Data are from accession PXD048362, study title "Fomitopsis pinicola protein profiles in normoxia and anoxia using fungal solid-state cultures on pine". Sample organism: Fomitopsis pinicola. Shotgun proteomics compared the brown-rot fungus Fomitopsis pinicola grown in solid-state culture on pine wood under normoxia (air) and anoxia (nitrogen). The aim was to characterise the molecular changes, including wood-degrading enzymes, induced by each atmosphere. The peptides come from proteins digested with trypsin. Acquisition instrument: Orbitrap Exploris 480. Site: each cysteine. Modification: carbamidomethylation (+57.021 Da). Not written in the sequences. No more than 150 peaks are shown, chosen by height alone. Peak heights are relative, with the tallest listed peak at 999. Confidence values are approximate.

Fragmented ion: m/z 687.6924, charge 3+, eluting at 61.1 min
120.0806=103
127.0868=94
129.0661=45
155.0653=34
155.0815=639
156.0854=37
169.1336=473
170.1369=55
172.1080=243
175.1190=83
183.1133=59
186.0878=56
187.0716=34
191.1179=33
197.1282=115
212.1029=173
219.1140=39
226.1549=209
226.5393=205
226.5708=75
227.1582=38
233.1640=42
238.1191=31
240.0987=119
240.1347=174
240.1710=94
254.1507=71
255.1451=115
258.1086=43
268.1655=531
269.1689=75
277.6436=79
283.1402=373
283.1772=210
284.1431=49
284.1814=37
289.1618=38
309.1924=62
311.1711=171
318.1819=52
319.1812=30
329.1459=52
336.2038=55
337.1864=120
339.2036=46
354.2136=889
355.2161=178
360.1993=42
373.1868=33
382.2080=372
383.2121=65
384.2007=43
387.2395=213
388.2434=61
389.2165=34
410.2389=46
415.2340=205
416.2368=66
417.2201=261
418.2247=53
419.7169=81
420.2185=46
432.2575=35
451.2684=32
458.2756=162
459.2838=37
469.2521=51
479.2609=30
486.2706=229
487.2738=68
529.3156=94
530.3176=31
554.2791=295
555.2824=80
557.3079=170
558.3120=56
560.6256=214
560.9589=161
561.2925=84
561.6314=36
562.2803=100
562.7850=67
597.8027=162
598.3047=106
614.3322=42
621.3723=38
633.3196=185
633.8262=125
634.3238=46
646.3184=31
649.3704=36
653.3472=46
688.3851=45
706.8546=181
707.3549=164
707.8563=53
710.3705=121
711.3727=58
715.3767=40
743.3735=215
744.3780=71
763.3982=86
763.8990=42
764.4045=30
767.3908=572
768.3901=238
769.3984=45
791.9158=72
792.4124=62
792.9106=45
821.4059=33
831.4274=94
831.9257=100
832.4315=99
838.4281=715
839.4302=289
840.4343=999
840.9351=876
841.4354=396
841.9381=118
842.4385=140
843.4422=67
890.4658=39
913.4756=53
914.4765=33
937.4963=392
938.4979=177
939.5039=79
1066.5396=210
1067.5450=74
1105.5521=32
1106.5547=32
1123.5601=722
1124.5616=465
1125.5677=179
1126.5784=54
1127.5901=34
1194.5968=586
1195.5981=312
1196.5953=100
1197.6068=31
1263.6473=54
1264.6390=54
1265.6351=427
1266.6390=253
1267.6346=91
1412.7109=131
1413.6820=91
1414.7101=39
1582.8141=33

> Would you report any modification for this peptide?
No modification to report.

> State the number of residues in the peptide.
Number of residues: 23.

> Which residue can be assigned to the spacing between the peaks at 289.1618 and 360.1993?
Observed difference: 71.0375. Matching residue: alanine (A). Residue mass: 71.0371.

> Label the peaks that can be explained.
175.1190 y1, 289.1618 y2, 360.1993 y3, 417.2201 y4, 554.2791 y5, 277.6436 y5++, 653.3472 y6, 710.3705 y7, 767.3908 y8, 384.2007 y8++, 838.4281 y9, 419.7169 y9++, 937.4963 y10, 469.2521 y10++, 1066.5396 y11, 1123.5601 y12, 562.2803 y12++, 1194.5968 y13, 597.8027 y13++, 1265.6351 y14, 633.3196 y14++, 1412.7109 y15, 706.8546 y15++, 763.3982 y16++, 1582.8141 y17, 791.9158 y17++, 840.4343 y18++, 129.0661 b2, 186.0878 b3, 283.1402 b4, 382.2080 b5, 479.2609 b6, 649.3704 b8, 821.4059 y9-NH3, 1105.5521 y12-H2O, 831.4274 y18-H2O++, 1106.5547 b13-H2O, 255.1451 a4, 354.2136 a5, 451.2684 a6, 621.3723 a8, 127.0868 GP-CO internal, 155.0815 GP internal, 169.1336 PV-CO internal, 187.0716 GE internal, 191.1179 FA-CO internal, 197.1282 PV internal, 212.1029 GGP internal, 219.1140 FA internal, 240.0987 AGE-H2O internal, 254.1507 GPV internal, 258.1086 AGE internal, 268.1655 PGL internal, 311.1711 GGPV internal, 318.1819 GLF internal, 329.1459 AAGE internal, 389.2165 GLFA internal, 415.2340 PGLF internal, 486.2706 PGLFA internal, 557.3079 PGLFAA internal, 120.0806 Imm-F, 156.0854 GP internal iso1, 170.1369 PV-CO internal iso1, 269.1689 PGL internal iso1, 284.1431 b4 iso1, 355.2161 a5 iso1, 383.2121 b5 iso1, 416.2368 PGLF internal iso1, 418.2247 y4 iso1, 420.2185 y9++ iso1, 487.2738 PGLFA internal iso1, 555.2824 y5 iso1, 558.3120 PGLFAA internal iso1, 562.7850 y12++ iso1, 598.3047 y13++ iso1, 633.8262 y14++ iso1, 634.3238 y14++ iso2, 707.3549 y15++ iso1, 707.8563 y15++ iso2, 711.3727 y7 iso1, 763.8990 y16++ iso1, 764.4045 y16++ iso2, 768.3901 y8 iso1, 769.3984 y8 iso2, 792.4124 y17++ iso1, 792.9106 y17++ iso2, 831.9257 y18-H2O++ iso1, 832.4315 y18-H2O++ iso2, 839.4302 y9 iso1, 840.9351 y18++ iso1, 841.4354 y18++ iso2, 841.9381 y18++ iso3, 938.4979 y10 iso1, 939.5039 y10 iso2, 1067.5450 y11 iso1, 1124.5616 y12 iso1, 1125.5677 y12 iso2, 1126.5784 y12 iso3, 1195.5981 y13 iso1, 1196.5953 y13 iso2, 1197.6068 y13 iso3, 1266.6390 y14 iso1, 1267.6346 y14 iso2

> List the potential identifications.
1. AGGPVPGLFAAGEVAGGVHGANR	0.99

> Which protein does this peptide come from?
fumarate reductase (NADH) (FOMPIDRAFT_1025451, S8FCR1, Fomitopsis schrenkii), residues 412 to 434.

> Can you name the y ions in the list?
y1, y2, y3, y4, y5, y6, y7, y8, y9, y10, y11, y12, y13, y14, y15, y16, y17 and y18.

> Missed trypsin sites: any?
It has none.